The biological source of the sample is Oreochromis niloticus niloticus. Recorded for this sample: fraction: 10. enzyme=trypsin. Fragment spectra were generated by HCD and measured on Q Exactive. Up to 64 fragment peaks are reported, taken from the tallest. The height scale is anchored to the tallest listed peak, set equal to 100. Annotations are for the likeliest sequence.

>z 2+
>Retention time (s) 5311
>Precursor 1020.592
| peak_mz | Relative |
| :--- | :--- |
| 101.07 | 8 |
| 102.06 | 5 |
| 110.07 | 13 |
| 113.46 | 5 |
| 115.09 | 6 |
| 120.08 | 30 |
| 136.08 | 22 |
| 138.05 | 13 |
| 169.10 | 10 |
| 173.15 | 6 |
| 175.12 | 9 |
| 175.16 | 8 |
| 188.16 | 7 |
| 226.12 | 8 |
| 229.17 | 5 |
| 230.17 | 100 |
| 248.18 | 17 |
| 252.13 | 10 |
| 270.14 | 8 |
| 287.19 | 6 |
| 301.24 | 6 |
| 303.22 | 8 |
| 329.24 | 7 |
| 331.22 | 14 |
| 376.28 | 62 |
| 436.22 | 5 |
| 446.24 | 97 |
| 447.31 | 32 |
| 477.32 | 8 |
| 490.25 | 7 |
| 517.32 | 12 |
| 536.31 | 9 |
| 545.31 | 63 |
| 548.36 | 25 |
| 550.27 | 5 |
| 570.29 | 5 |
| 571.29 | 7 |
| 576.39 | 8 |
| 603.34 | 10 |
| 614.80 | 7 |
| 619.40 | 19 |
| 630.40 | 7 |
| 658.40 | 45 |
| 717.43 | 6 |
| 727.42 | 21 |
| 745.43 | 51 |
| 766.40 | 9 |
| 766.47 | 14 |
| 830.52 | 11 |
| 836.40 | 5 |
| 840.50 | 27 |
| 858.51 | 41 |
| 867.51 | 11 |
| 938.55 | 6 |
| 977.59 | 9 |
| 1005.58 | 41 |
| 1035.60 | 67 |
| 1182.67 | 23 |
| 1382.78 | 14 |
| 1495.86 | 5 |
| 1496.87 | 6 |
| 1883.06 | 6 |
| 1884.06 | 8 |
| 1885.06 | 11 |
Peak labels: F immonium (120.08), internal PA (169.10), cleaved tag (230.17), internal PAT-H2O (252.13), internal PAT (270.14), a1 (303.22), b1 (331.22), y1 (376.28), b2 (446.24), y2 (447.31), a3 (517.32), b3 (545.31), y3 (548.36), y4 (619.40), a4 (630.40), b4 (658.40), a5 (717.43), b5-H2O (727.42), b5 (745.43), y5 (766.47), a6 (830.52), b6-H2O (840.50), b6 (858.51), y6 (867.51), y7 (938.55), a7 (977.59), b7 (1005.58), y8 (1035.60), y9 (1182.67), y11 (1382.78), y12 (1495.86), y12 13C (1496.87)
Match: [TMT6plex]-TDVLSLFPATFATAK[TMT6plex]
P(correct): 0.99
Alternatives: none close
Formula: C90[13C]8H156N18[15N]2O26; Monoisotopic mass: 2039.1709 Da; Share of listed intensity explained: 78%; Protein match: ferroxidase (HEPH, A0A669DZG7); Protein's organism: Oreochromis niloticus